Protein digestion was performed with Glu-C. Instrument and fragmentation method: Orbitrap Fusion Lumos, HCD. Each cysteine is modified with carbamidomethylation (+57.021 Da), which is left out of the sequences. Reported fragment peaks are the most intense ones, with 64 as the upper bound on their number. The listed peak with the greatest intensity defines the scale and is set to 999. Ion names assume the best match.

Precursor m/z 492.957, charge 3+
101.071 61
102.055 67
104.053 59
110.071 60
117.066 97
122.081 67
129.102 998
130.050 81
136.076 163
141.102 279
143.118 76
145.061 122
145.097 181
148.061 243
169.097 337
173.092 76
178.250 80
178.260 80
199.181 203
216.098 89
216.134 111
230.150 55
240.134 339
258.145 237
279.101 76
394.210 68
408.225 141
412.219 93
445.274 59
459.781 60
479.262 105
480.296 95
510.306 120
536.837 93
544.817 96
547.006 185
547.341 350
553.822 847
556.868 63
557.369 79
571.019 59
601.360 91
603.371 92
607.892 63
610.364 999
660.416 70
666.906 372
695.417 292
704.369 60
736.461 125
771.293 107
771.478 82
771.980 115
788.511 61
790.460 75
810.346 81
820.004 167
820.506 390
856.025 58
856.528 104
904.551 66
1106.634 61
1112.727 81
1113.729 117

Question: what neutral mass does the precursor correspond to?
The calculation (m/z − 1.00728) × 3 returns 1475.849 Da.

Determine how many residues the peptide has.
Its length is 13 residues.

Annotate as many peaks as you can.
102.055: immonium E, 104.053: immonium M, 117.066: a2, 130.050: y1-H2O, 145.061: b2, 148.061: y1, 230.150: a3, 240.134: b3-H2O, 258.145: b3, 459.781: y7++, 510.306: y8++, 544.817: y9-H2O++, 553.822: y9++, 601.360: y10-H2O++, 610.364: y10++, 666.906: y11++, 695.417: y12++, 790.460: y6, 1106.634: y9

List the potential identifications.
{"SGLISTKKRKMVE": 0.99}

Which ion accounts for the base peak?
m/z 610.364 is y10++: the last 10 residues (ISTKKRKMVE), charge 2+.

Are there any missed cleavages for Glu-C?
No, none.

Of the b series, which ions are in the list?
b2 and b3.

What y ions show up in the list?
y1, y6, y7, y8, y9, y10, y11 and y12.